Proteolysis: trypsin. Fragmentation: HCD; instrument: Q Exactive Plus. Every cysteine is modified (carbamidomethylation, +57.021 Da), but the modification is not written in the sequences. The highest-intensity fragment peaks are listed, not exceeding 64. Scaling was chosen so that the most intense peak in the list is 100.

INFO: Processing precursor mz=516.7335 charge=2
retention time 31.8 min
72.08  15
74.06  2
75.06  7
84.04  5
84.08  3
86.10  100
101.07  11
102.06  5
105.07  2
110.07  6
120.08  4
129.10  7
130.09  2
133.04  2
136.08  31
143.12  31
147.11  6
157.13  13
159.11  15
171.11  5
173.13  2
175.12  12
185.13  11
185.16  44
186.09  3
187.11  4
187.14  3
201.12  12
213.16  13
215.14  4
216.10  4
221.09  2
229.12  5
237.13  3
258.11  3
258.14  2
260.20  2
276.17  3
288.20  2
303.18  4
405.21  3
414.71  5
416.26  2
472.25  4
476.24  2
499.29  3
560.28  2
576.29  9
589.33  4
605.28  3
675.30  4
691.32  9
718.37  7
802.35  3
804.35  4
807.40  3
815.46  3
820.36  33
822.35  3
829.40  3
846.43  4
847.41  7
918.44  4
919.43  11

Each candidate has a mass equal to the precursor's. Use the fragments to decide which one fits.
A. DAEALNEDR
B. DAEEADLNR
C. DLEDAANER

Answer: C, DLEDAANER. Per candidate, the matched b and y ions number 1 for A, 1 for B and 5 for C.

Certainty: 0.95
Peak assignments: Imm-E-H2O = 84.04, Imm-L/I = 86.10, Imm-E = 102.06, y1 = 175.12, a2 = 201.12, b2 = 229.12, internal DAA = 258.11, y5 = 560.28, y6 = 675.30, y7 = 804.35